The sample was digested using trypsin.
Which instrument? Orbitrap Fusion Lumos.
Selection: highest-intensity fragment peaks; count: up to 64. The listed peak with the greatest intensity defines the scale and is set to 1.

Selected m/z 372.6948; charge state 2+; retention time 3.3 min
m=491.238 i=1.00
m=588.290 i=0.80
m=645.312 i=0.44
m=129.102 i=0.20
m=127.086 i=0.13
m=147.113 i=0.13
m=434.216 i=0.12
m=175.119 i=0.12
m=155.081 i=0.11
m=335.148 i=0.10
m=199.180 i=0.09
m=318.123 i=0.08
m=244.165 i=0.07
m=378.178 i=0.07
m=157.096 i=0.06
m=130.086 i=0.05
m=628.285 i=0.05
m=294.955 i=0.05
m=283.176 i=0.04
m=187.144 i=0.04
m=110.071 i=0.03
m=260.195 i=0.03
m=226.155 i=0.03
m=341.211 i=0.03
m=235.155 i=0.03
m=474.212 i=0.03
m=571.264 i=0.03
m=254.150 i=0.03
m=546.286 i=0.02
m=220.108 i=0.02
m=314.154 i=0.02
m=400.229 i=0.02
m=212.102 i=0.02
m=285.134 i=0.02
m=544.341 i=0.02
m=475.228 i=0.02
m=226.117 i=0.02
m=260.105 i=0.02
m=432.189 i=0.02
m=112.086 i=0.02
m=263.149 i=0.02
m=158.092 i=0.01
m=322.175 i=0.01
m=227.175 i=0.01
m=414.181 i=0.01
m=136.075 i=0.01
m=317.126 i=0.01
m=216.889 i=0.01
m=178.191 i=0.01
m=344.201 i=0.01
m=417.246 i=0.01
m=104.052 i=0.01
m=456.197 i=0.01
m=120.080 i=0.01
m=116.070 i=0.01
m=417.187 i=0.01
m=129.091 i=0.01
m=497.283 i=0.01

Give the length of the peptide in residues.
Its length is 7 residues.

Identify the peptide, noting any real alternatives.
1. VGPGVC[+57.0215]R (0.99)

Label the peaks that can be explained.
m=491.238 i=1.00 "y4"
m=588.290 i=0.80 "y5"
m=645.312 i=0.44 "y6"
m=129.102 i=0.20 "a2"
m=127.086 i=0.13 "internal-GP-CO"
m=147.113 i=0.13 "unknown"
m=434.216 i=0.12 "y3"
m=175.119 i=0.12 "y1"
m=155.081 i=0.11 "internal-GP"
m=335.148 i=0.10 "y2"
m=199.180 i=0.09 "unknown"
m=318.123 i=0.08 "y2-NH3"
m=244.165 i=0.07 "unknown"
m=378.178 i=0.07 "unknown"
m=157.096 i=0.06 "b2"
m=130.086 i=0.05 "unknown"
m=628.285 i=0.05 "y6-NH3"
m=294.955 i=0.05 "unknown"
m=283.176 i=0.04 "unknown"
m=187.144 i=0.04 "unknown"
m=110.071 i=0.03 "unknown"
m=260.195 i=0.03 "unknown"
m=226.155 i=0.03 "a3"
m=341.211 i=0.03 "unknown"
m=235.155 i=0.03 "unknown"
m=474.212 i=0.03 "y4-NH3"
m=571.264 i=0.03 "y5-NH3"
m=254.150 i=0.03 "b3"
m=546.286 i=0.02 "unknown"
m=220.108 i=0.02 "unknown"
m=314.154 i=0.02 "unknown"
m=400.229 i=0.02 "unknown"
m=212.102 i=0.02 "internal-GPG"
m=285.134 i=0.02 "unknown"
m=544.341 i=0.02 "unknown"
m=475.228 i=0.02 "unknown"
m=226.117 i=0.02 "unknown"
m=260.105 i=0.02 "internal-VC[+57.0215]"
m=432.189 i=0.02 "unknown"
m=112.086 i=0.02 "imm(R-NH3)"
m=263.149 i=0.02 "unknown"
m=158.092 i=0.01 "y1-NH3"
m=322.175 i=0.01 "unknown"
m=227.175 i=0.01 "unknown"
m=414.181 i=0.01 "internal-PGVC[+57.0215]"
m=136.075 i=0.01 "unknown"
m=317.126 i=0.01 "internal-GVC[+57.0215]"
m=216.889 i=0.01 "unknown"
m=178.191 i=0.01 "unknown"
m=344.201 i=0.01 "unknown"
m=417.246 i=0.01 "unknown"
m=104.052 i=0.01 "unknown"
m=456.197 i=0.01 "unknown"
m=120.080 i=0.01 "unknown"
m=116.070 i=0.01 "unknown"
m=417.187 i=0.01 "y3-NH3"
m=129.091 i=0.01 "unknown"
m=497.283 i=0.01 "unknown"